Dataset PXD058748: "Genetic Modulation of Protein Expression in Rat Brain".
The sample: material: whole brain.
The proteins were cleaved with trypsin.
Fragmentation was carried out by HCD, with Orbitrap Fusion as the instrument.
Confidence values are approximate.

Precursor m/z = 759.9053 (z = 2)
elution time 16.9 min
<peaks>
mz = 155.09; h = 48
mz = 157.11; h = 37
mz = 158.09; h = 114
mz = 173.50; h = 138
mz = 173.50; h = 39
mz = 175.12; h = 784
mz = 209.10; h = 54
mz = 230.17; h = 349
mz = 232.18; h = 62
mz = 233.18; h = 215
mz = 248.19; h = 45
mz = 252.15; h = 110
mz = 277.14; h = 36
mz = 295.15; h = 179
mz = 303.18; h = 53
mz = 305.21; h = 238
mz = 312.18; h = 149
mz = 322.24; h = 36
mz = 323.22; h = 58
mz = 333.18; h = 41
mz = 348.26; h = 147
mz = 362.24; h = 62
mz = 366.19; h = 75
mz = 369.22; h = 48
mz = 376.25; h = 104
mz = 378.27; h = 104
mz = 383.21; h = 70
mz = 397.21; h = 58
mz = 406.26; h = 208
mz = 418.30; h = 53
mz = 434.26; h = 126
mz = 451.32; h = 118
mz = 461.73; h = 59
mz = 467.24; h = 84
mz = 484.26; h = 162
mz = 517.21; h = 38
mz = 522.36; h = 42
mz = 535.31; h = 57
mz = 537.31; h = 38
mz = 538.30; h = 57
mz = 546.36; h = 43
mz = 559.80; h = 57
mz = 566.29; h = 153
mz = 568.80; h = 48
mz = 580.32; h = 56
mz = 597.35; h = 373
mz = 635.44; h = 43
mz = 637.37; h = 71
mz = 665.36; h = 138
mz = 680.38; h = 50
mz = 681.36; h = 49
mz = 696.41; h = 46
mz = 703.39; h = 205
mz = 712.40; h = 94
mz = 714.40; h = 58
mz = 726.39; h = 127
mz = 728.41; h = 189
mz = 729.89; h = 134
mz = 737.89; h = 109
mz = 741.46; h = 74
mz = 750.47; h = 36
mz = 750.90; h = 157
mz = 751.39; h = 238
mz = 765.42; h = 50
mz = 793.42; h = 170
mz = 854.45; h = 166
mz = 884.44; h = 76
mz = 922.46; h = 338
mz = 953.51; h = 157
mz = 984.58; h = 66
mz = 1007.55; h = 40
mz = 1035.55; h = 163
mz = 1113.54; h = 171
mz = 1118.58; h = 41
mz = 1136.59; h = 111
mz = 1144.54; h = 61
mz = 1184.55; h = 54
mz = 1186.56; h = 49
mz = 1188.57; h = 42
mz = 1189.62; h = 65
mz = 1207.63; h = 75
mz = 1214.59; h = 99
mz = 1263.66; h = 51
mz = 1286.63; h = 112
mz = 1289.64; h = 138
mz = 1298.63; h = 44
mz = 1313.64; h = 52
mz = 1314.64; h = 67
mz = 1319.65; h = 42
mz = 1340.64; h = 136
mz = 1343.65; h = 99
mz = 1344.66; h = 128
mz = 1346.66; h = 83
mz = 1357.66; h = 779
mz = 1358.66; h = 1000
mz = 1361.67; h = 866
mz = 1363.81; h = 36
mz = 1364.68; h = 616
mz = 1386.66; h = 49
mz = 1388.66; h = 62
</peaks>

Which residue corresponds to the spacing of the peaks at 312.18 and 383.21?
The observed gap, 71.03, agrees with the residue mass of alanine (A), 71.04.

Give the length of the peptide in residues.
The peptide is 10 residues long.

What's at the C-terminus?
R, that is, arginine.

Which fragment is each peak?
175.12: y1 +R
312.18: y2 +H
383.21: y3 +A
484.26: y4 +T
597.35: y5 +I
726.39: y6 +E
854.45: y7 +Q
953.51: y8 +V
1113.54: y9 +C(+57.02)
406.26: b1 +(+304.21)-T
566.29: b2 +C(+57.02)
665.36: b3 +V
793.42: b4 +Q
922.46: b5 +E
1035.55: b6 +I
1136.59: b7 +T
1207.63: b8 +A
157.11: y1-18
158.09: y1-17
295.15: y2-17
366.19: y3-17
467.24: y4-17
580.32: y5-17
1118.58: b7-18
1189.62: b8-18
378.27: a1
538.30: a2
637.37: a3
765.42: a4
1007.55: a6
750.90: p-18^2
751.39: p-17^2
517.21: int(C(+57.02)VQE)
305.21: cleaved tag

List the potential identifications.
#1 (+304.21)-TC(+57.02)VQEITAHR (confident)
Likely co-fragmented peptide: (+304.21)-ETPHDIAK(+304.21)/2 at m/z 759.94, with y1 451.32, y2 522.36, b2 535.31, y3 635.44, y4 750.47, b5 884.44, y6 984.58